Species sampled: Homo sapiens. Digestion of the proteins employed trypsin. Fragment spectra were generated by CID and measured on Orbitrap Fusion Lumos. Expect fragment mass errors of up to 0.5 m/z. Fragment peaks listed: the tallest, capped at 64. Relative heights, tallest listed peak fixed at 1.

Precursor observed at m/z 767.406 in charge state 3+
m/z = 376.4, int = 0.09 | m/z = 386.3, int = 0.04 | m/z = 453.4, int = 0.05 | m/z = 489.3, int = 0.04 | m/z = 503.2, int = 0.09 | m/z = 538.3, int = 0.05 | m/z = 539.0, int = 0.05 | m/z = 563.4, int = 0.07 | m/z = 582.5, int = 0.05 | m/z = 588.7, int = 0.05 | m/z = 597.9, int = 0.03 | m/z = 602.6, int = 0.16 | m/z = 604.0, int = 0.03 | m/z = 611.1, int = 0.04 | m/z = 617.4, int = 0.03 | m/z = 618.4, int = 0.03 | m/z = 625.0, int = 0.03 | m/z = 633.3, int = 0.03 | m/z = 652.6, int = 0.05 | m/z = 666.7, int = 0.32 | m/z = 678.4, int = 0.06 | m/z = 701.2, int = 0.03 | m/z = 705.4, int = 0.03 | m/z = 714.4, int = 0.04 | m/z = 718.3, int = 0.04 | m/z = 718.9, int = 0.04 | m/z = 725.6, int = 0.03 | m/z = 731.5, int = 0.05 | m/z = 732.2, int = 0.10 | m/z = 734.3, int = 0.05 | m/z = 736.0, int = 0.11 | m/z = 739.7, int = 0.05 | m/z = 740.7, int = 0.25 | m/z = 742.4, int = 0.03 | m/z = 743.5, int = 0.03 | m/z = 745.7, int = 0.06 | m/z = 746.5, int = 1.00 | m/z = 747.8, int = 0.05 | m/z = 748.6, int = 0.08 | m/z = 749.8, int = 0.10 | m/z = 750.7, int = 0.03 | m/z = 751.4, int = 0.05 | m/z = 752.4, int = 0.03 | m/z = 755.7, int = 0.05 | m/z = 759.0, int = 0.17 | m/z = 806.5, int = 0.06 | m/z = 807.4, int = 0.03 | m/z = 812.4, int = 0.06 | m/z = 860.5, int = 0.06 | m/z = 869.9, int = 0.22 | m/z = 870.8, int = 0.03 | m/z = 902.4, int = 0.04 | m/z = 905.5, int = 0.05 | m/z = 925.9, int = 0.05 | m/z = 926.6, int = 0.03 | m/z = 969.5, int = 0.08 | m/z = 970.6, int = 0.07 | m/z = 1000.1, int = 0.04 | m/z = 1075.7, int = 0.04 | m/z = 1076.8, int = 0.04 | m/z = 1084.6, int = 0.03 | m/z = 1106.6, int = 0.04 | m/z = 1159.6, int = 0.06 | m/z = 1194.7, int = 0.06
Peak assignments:
563.4: y4
678.4: y5 +D
806.5: y6 +Q
969.5: y7 +Y
386.3: b1 +[TMT6plex]-R
582.5: b3 +PV
905.5: b6 +PPE
503.2: b7++ +V
1075.7: b8 +A
602.6: b9++ +Q
666.7: b10++ +Q
869.9: b13++ +YQD
807.4: y6 isotope
Putative peptide: [TMT6plex]-RPVPPEVAQQYQDIM[Oxidation]QR (prob. 99%)
Chemical formula: C97[13C]4H163N28[15N]O30S
Theoretical neutral mass: 2299.1946 Da
Bonds covered: 10 of 16
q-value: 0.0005
From protein: Coiled-coil and C2 domain-containing protein 1A (CC2D1A, Q6P1N0)
Location: 870-886
Organism: Homo sapiens
Measured neutral mass: 2299.196 Da